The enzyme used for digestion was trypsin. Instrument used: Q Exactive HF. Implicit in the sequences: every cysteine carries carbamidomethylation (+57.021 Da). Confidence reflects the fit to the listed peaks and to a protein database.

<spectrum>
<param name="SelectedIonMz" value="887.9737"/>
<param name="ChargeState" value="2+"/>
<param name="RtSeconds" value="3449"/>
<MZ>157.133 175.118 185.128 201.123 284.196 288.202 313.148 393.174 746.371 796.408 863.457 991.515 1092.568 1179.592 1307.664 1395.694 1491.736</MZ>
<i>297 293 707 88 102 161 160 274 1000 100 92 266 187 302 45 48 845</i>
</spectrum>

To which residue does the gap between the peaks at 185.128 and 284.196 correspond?
The residue mass of valine (V) is 99.068, which matches the gap of 99.068.

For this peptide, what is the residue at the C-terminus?
R, arginine.

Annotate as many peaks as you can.
175.118 y1+ +R
288.202 y2+ +L
863.457 y7+
991.515 y9+ +GA
1092.568 y10+ +T
1179.592 y11+ +S
1491.736 y15+
746.371 y15++
185.128 b2+ +AI
284.196 b3+ +V
157.133 a2+
313.148 int. PSGA

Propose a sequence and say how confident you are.
1. AIVPSGASTGAFEAVELR (0.99)